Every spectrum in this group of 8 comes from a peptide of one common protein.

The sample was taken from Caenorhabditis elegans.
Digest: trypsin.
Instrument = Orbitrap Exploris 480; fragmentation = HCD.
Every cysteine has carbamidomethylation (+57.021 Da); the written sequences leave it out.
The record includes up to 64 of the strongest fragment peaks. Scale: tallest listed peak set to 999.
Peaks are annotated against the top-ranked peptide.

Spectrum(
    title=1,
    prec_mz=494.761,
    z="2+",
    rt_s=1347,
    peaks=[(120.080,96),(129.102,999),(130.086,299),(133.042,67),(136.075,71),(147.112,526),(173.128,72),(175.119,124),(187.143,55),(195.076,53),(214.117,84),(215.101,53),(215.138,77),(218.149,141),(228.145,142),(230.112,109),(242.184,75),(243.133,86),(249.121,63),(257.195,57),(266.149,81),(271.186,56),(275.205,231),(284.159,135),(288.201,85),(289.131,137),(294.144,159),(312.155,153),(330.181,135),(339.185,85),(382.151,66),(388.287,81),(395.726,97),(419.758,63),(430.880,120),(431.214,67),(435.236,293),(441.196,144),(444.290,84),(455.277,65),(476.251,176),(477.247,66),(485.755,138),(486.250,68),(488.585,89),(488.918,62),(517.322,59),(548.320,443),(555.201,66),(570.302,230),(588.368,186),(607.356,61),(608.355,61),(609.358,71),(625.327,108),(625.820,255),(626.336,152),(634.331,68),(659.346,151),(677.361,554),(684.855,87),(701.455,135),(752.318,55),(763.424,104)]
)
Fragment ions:
y1 +K	147.112
y2 +K	275.205
y3 +C	435.236
y4 +L	548.320
y5 +E	677.361
y5^2	339.185
y6^2 +I	395.726
b3 +[Gln->pyro-Glu]-QSI	312.155
b4 +E	441.196
y1-H2O	129.102
y1-NH3	130.086
y2-H2O	257.195
y4-NH3^2	266.149
y5-H2O	659.346
y5-H2O^2	330.181
b3-H2O	294.144
a3	284.159
parent-H2O^2	485.755
internal-IE-CO	215.138
internal-IE	243.133
internal-CK	289.131
immonium C(cam)	133.042
Leading candidate: [Gln->pyro-Glu]-QSIELCKK (confident, 99%)

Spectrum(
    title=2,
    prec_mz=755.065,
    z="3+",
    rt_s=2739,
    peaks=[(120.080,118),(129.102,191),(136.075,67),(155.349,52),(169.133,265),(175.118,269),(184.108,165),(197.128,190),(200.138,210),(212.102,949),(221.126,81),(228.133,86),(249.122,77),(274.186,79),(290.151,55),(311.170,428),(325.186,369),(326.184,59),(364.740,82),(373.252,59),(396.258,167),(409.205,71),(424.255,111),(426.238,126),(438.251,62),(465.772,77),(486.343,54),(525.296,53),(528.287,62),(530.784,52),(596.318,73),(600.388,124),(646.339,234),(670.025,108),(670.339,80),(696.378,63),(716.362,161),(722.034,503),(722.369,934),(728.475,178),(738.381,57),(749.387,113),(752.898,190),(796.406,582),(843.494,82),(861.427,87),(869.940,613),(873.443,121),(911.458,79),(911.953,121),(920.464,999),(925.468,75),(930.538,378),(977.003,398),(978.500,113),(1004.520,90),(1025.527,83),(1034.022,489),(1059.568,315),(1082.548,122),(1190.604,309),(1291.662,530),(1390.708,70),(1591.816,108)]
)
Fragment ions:
y1 +R	175.118
y2 +V	274.186
y3 +V	373.252
y4 +I	486.343
y5 +N	600.388
y6 +K	728.475
y6^2	364.740
y7 +D	843.494
y8 +S	930.538
y8^2	465.772
y9 +E	1059.568
y10 +M	1190.604
y11 +T	1291.662
y11^2	646.339
y13^2 +NV	752.898
y14 +S	1591.816
y14^2	796.406
y15^2 +F	869.940
y16^2 +T	920.464
y17^2 +I	977.003
y18^2 +N	1034.022
y19^2 +P	1082.548
y19^3	722.034
b2 +VP	197.128
b3 +N	311.170
b4 +I	424.255
b5 +T	525.296
b8 +FSN	873.443
y15-NH3^2	861.427
y16-H2O^2	911.458
y16-NH3^2	911.953
y18-NH3^2	1025.527
a2	169.133
a4	396.258
parent-NH3^3	749.387
internal-PN-CO	184.108
internal-NI-CO	200.138
internal-PN	212.102
internal-TF-CO	221.126
internal-NI	228.133
internal-TF	249.122
internal-PNI	325.186
immonium F	120.080
y19^3 13C	722.369
Leading candidate: VPNITFSNVTMESDKNIVVR (confident, 99%)

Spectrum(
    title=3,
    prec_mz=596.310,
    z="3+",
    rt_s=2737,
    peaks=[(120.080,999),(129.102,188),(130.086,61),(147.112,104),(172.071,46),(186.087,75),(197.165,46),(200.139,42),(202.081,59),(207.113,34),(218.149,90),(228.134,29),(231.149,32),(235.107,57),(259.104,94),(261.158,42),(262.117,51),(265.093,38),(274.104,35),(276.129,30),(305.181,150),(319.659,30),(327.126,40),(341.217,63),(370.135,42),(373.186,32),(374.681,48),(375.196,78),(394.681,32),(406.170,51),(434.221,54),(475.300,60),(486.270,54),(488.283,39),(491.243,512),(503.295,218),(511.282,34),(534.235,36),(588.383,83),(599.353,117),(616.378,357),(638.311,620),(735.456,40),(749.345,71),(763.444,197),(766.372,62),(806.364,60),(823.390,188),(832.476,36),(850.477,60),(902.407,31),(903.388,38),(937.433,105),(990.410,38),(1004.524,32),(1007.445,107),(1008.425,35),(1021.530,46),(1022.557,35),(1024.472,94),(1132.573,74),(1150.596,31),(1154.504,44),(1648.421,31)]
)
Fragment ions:
y1 +K	147.112
y2 +A	218.149
y3 +S	305.181
y4 +E	434.221
y5 +G	491.243
y6 +F	638.311
y6^2	319.659
y7 +Q	766.372
y8 +G	823.390
y9 +N	937.433
y10 +S	1024.472
b4	503.295
b5 +L	616.378
b6 +F	763.444
b7 +S	850.477
y1-H2O	129.102
y1-NH3	130.086
y2-H2O	200.139
y7-NH3	749.345
y7-H2O^2	374.681
y8-NH3	806.364
y10-NH3	1007.445
y11-NH3	1154.504
b3-NH3	373.186
b4-NH3	486.270
b5-NH3	599.353
b10-NH3	1132.573
a4	475.300
a5	588.383
a6	735.456
internal-NG	172.071
internal-GQ	186.087
internal-SN	202.081
internal-FS-CO	207.113
internal-NL	228.134
internal-FS	235.107
internal-SNG	259.104
internal-LF	261.158
internal-FN	262.117
internal-GES	274.104
internal-NLL	341.217
internal-FSNG	406.170
internal-FNLL	488.283
immonium F	120.080
Leading candidate: KFNLLFSNGQFGESAK (confident, 99%)

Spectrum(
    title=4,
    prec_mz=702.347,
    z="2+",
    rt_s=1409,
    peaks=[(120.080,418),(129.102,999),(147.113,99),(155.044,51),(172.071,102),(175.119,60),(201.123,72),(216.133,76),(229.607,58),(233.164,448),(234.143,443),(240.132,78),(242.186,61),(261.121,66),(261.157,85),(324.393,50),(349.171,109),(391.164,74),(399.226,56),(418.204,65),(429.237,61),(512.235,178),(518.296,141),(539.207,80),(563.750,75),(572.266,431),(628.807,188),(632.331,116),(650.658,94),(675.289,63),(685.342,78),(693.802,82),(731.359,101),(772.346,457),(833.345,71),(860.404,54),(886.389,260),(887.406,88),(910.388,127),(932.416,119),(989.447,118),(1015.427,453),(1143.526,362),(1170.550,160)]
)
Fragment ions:
y1 +K	147.113
y2 +S	234.143
y3 +D	349.171
y4 +Y	512.235
y5 +Y	675.289
y6 +P	772.346
y7 +N	886.389
y8 +E	1015.427
y9 +K	1143.526
y9^2	572.266
y10^2 +L	628.807
b2 +FL	261.157
b4 +KE	518.296
b5 +N	632.331
b9	1170.550
y1-H2O	129.102
y2-H2O	216.133
y9-NH3^2	563.750
a2	233.164
internal-LK	242.186
internal-PY	261.121
internal-PYYD	539.207
immonium F	120.080
Leading candidate: FLKENPYYDSK (confident, 99%)

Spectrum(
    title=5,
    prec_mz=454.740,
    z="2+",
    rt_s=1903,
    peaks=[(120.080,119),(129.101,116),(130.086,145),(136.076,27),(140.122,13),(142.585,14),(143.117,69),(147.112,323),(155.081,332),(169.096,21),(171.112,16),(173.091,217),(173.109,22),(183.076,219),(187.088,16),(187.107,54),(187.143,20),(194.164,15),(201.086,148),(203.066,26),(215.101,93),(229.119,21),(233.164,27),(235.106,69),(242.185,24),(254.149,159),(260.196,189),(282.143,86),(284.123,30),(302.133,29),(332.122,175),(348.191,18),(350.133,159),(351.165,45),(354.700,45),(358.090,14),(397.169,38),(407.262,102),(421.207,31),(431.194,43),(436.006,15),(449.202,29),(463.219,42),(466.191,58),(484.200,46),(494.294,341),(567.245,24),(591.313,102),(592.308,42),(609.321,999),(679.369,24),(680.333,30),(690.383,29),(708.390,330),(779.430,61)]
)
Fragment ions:
y1 +K	147.112
y2 +I	260.196
y3 +F	407.262
y4 +S	494.294
y5 +D	609.321
y6 +V	708.390
y6^2	354.700
y7 +A	779.430
b2 +EA	201.086
y1-H2O	129.101
y1-NH3	130.086
y2-H2O	242.185
y5-H2O	591.313
y6-H2O	690.383
b2-H2O	183.076
b3-H2O	282.143
b4-H2O	397.169
b5-H2O	484.200
a2	173.091
internal-AV-CO	143.117
internal-AV	171.112
internal-VD-CO	187.107
internal-DS	203.066
internal-VD	215.101
internal-SF	235.106
internal-VDS-H2O	284.123
internal-VDS	302.133
internal-DSF-H2O	332.122
internal-SFI	348.191
internal-DSF	350.133
internal-VDSF	449.202
internal-DSFI	463.219
immonium F	120.080
Leading candidate: EAVDSFIK (confident, 99%)

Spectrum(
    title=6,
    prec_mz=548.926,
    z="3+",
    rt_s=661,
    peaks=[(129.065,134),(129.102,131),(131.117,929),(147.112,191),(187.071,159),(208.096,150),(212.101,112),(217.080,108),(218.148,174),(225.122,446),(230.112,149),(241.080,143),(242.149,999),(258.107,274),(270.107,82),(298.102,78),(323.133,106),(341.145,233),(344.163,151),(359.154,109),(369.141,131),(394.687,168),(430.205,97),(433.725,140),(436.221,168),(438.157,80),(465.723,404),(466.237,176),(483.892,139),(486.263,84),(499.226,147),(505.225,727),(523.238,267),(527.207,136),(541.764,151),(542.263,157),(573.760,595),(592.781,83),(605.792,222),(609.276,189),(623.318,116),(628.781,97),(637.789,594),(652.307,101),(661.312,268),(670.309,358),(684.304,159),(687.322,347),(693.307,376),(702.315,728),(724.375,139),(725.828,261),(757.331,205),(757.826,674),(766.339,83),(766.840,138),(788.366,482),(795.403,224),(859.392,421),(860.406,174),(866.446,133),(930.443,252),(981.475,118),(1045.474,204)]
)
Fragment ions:
y1 +K	147.112
y2 +A	218.148
y4 +AM[Oxidation]	436.221
y6 +HN	687.322
y6^2	344.163
y7 +T	788.366
y7^2	394.687
y8 +A	859.392
y8^2	430.205
y9 +A	930.443
y9^2	465.723
y10 +D	1045.474
y10^2	523.238
y11^2 +T	573.760
y12^2 +A	609.276
y13^2 +G	637.789
y14^2 +E	702.315
y15^2 +Q	766.339
b2 +IQ	242.149
y1-H2O	129.102
y5-CH4SO	486.263
y6-CH4SO	623.318
y8-CH4SO	795.403
y9-CH4SO	866.446
y9-CH4SO^2	433.725
y10-CH4SO	981.475
y11-CH4SO^2	541.764
y13-CH4SO^2	605.792
y13-H2O^2	628.781
y14-CH4SO^2	670.309
y14-H2O^2	693.307
y15-H2O^2	757.331
y15-NH3^2	757.826
b2-NH3	225.122
internal-GA	129.065
internal-EG	187.071
internal-GAT-H2O	212.101
internal-TD	217.080
internal-GAT	230.112
internal-QE	258.107
internal-EGAT	359.154
y11-CH4SO^2 13C	542.263
y15^2 13C	766.840
Leading candidate: IQEGATDAATHNAM[Oxidation]AK (confident, 99%)

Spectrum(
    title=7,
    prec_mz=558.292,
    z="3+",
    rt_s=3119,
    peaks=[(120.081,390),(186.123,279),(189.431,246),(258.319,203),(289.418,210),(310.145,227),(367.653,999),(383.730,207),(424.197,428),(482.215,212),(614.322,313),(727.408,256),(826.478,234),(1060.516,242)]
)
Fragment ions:
y4	614.322
y5 +L	727.408
y6 +V	826.478
b4	482.215
b5^2 +H	310.145
b6^2 +D	367.653
b7^2 +L	424.197
Leading candidate: HNMVHDLVLYLYR (confident, 99%)

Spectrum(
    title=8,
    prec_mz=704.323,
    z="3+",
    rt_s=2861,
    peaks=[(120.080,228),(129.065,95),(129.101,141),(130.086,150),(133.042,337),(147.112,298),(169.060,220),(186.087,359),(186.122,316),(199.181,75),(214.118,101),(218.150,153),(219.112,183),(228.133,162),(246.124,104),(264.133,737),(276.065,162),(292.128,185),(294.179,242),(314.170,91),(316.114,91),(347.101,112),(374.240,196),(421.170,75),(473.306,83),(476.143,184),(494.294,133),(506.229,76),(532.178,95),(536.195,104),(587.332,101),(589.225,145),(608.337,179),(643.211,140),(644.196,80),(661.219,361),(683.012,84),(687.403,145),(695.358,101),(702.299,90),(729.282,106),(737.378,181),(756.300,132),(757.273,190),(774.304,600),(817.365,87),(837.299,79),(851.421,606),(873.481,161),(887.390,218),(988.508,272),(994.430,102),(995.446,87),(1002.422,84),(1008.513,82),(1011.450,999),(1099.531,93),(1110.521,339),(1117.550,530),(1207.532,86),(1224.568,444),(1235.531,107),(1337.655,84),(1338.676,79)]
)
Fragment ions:
y1 +K	147.112
y2 +F	294.179
y4 +SL	494.294
y5 +N	608.337
y6 +E	737.378
y7 +N	851.421
y8 +C	1011.450
y8^2	506.229
y9 +V	1110.521
y10 +N	1224.568
y11 +I	1337.655
b2 +GQ	186.087
b5 +CDA	532.178
b6 +E	661.219
b7 +L	774.304
b8 +I	887.390
y1-H2O	129.101
y1-NH3	130.086
y8-NH3	994.430
y10-NH3	1207.532
b2-NH3	169.060
b6-H2O	643.211
b6-NH3	644.196
b7-H2O	756.300
b7-NH3	757.273
internal-NV-CO	186.122
internal-NV	214.118
internal-IN	228.133
internal-CD	276.065
internal-AEL	314.170
internal-DAE	316.114
internal-CDA	347.101
internal-CDAE	476.143
immonium F	120.080
immonium C(cam)	133.042
Leading candidate: GQCDAELINVCNENSLFK (confident, 99%)

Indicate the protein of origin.
Probable clathrin heavy chain 1 (chc-1, P34574).